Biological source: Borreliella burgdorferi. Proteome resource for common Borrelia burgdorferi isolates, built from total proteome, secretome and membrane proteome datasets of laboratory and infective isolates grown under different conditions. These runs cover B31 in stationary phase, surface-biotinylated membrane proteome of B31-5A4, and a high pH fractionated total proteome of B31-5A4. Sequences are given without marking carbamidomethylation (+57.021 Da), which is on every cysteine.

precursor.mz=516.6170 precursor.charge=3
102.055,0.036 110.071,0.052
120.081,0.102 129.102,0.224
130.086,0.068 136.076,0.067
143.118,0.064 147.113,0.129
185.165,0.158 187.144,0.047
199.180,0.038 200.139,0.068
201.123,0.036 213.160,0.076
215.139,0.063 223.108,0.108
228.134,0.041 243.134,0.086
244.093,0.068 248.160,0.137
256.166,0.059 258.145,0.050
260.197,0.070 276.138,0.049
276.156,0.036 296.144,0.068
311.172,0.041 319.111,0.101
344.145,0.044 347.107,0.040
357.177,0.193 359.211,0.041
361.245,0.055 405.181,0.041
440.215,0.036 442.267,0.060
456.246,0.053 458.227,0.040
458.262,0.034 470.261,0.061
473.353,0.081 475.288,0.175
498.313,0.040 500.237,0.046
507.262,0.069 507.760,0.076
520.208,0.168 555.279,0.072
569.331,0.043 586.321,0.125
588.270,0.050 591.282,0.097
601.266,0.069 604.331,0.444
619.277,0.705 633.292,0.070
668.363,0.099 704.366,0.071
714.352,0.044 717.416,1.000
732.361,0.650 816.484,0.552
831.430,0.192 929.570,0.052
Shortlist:
#1 M(ox)KEDVLVLENITK, probability 0.99
Mods: oxidation on M1
Formula: C67H118N16O23S
Theoretical neutral mass: 1546.8276 Da
Backbone bonds with an ion: 11 of 12
Precursor neutral mass: 1546.829 Da
Ion assignments: 102.06 [imm(E)], 129.10 [y1-H2O], 130.09 [y1-NH3], 147.11 [y1], 185.17 [int. VL-CO], 187.14 [int. IT-CO], 200.14 [int. NI-CO], 213.16 [int. VL], 215.14 [int. IT], 228.13 [int. NI], 243.13 [int. LE], 244.09 [int. EN], 248.16 [y2], 258.15 [int. KE], 276.14 [b2], 344.15 [int. EDV], 357.18 [int. LEN], 359.21 [y6^2], 361.25 [y3], 405.18 [b3], 456.25 [int. VLEN], 458.23 [int. ENIT], 458.26 [y4-NH3], 470.26 [int. LENI], 475.29 [y4], 520.21 [b4], 555.28 [b5-CH4SO], 586.32 [y5-H2O], 591.28 [a5], 601.27 [b5-H2O], 604.33 [y5], 619.28 [b5], 668.36 [b6-CH4SO], 704.37 [a6], 714.35 [b6-H2O], 717.42 [y6], 732.36 [b6], 816.48 [y7], 831.43 [b7], 929.57 [y8]